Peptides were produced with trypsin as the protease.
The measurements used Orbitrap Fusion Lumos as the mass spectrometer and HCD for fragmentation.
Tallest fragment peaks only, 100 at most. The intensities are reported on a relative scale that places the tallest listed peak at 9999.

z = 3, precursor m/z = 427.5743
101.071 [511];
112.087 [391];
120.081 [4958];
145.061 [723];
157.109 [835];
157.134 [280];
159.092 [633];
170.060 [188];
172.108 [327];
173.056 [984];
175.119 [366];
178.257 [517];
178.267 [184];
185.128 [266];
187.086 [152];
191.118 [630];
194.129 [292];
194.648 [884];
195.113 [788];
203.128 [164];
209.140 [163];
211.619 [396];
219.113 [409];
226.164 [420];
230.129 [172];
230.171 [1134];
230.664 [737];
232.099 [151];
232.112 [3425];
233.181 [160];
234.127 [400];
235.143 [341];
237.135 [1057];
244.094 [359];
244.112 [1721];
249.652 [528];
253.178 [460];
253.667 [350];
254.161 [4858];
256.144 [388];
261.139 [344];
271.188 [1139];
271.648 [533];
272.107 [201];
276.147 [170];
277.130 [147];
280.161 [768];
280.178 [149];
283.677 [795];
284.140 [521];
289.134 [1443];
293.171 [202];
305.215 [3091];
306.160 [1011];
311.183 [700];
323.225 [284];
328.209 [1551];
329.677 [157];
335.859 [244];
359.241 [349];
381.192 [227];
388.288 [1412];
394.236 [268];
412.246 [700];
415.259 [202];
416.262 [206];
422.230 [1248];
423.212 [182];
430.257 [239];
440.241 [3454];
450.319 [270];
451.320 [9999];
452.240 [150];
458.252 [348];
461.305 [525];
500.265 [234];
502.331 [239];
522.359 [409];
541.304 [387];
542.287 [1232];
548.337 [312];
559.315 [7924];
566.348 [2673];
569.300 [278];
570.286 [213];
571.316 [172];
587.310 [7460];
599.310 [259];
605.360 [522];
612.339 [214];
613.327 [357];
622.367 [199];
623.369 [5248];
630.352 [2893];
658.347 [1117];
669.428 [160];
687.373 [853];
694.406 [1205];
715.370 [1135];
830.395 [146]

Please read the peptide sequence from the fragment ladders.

Charge 3+ and m/z 427.5743 put the neutral mass of the precursor at 1279.701 Da.

Here is the y series, read from the C-terminus and starting from water plus a proton (19.018):
y1 451.320: +432.302 = K(+304.21)
y2 566.348: +115.028 = D
y3 623.369: +57.021 = G
y4 694.406: +71.037 = A
Final y -> MH+: 586.30 = a gap that this step does not resolve

For the b series, read from the N-terminus and start from a proton (1.007):
b2 254.161: +253.154 = a gap (could be P + R, in either order)
b3 440.241: +186.080 = W
b4 587.310: +147.069 = F
b5 658.347: +71.037 = A
b6 715.370: +57.023 = G
b7 830.395: +115.025 = D
Beyond the last b ion, up to the whole peptide (MH+, less water): 432.30 = K(+304.21)

These singly charged ions give only part of the sequence: (253.154 Da)WFAGDK(tmtpro).

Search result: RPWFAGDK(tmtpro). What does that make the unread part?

253.154 Da is RP, whose residues add up to 253.154.
Calculated mass 1279.700 Da; observed 1279.701 Da.

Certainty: confident
Peak identities: 451.320 (y1) | 559.315 (a4) | 587.310 (b4) | 623.369 (y3) | 120.081 (imm F) | 254.161 (b2) | 440.241 (b3) | 305.215 (whole tag) | 630.352 (a5) | 566.348 (y2) | 422.230 (b3-H2O) | 694.406 (y4) | 715.370 (b6) | 658.347 (b5) | 237.135 (b2-NH3) | 173.056 (int. GD) | 687.373 (a6) | 283.677 (y2²⁺) | 145.061 (int. GD-CO) | 412.246 (a3) | 159.092 (imm W) | 191.118 (int. FA-CO) | 605.360 (y3-H2O) | 284.140 (int. PW) | 226.164 (y1²⁺) | 219.113 (int. FA) | 211.619 (b3-H2O²⁺) | 112.087 (imm R-NH3) | 256.144 (int. PW-CO) | 244.094 (int. AGD) | 548.337 (y2-H2O) | 569.300 (b4-H2O) | 570.286 (b4-NH3) | 423.212 (b3-NH3) | 329.677 (b5²⁺) | 830.395 (b7)